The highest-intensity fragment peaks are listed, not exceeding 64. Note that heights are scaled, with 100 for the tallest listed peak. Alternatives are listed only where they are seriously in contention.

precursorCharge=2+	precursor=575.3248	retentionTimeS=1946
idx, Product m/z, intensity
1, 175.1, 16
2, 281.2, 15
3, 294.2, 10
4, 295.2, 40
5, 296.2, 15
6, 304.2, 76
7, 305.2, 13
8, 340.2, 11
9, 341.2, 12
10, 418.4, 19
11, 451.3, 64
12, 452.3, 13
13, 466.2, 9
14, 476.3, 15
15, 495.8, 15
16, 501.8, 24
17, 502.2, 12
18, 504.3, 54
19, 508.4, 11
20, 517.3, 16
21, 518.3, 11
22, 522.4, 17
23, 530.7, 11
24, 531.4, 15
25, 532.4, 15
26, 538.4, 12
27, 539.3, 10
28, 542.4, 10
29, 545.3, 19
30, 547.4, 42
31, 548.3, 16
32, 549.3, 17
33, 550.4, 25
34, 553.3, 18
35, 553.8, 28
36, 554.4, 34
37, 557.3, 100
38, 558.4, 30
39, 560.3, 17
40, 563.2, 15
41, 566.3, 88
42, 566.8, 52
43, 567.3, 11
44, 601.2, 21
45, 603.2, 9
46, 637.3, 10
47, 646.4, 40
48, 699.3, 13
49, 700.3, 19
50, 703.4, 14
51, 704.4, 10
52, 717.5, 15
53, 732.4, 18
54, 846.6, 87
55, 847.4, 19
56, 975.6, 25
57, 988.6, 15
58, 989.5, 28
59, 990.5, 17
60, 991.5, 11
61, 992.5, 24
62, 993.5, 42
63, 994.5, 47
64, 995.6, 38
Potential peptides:
1) [TMTpro]-LVEAEER, probability 95%
Explained intensity: 30%; Cleavages seen: 6 of 6; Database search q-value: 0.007; Protein: Isoform 4 of Citron Rho-interacting kinase (CIT, O14578-4); Position in protein: 690-696; Protein's organism: Homo sapiens
Fragment matches: 175.1 [y1] | 304.2 [y2] | 504.3 [y4] | 732.4 [y6] | 418.4 [b1] | 517.3 [b2] | 646.4 [b3] | 717.5 [b4] | 846.6 [b5] | 975.6 [b6] | 566.3 [prec-H2O^2+] | 847.4 [b5 iso1]

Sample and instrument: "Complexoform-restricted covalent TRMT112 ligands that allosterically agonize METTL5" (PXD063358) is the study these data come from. The sample originates from Homo sapiens. Chemical proteomic (activity-based protein profiling) study of bicyclopyrrolidine acrylamide stereoprobes to find proteins they engage stereoselectively in human cancer cells, leading to a TRMT112 ligand that acts only in the METTL5 complex. These runs are fractions of one TMT multiplex from protein-directed ABPP in Ramos cells pretreated with non-alkyne competitors or DMSO and then with stereomatched alkyne probes. Experimental condition: strain: Ramos; material: cells; extract: streptavidin enrichment of probe-labelled proteins (protein-directed ABPP); method: TMT multiplex, MS3, Orbitrap; multiplexed conditions: DMSO or competitors FWG-1A, FWG-1B, FWG-2A, FWG-2B (50 µM, 3 h) followed by alkyne probes FWG-3A, FWG-3B, FWG-4A, FWG-4B (10 µM, 1 h); fraction: 03. The protease used was trypsin. Note that fragmentation was by CID. Fragment tolerance: 0.5 m/z.